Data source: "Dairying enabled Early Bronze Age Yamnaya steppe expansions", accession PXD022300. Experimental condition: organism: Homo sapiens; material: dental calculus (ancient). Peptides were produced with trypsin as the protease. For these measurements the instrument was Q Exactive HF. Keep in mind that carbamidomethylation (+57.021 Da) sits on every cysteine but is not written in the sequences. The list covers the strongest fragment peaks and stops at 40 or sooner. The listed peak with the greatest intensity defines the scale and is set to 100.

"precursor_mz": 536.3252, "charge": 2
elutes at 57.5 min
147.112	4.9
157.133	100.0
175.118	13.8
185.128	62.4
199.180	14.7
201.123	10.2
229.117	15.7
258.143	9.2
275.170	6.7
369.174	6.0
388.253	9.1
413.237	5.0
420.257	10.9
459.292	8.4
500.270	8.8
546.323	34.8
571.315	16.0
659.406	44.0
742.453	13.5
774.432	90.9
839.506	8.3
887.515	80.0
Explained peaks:
- y1+, 147.112
- a2+, 157.133
- b2+, 185.128
- int(LS), 201.123
- int(LD), 229.117
- y2-NH3+, 258.143
- y2+, 275.170
- y3+, 388.253
- b4+, 413.237
- y4+, 459.292
- y5+, 546.323
- y6+, 659.406
- y7+, 774.432
- y8+, 887.515
Candidate sequences:
1. ALLDLSALQK, 99%
Matched intensity: 84%
Bonds covered: 8 of 9
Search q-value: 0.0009
Neutral mass: 1070.636 Da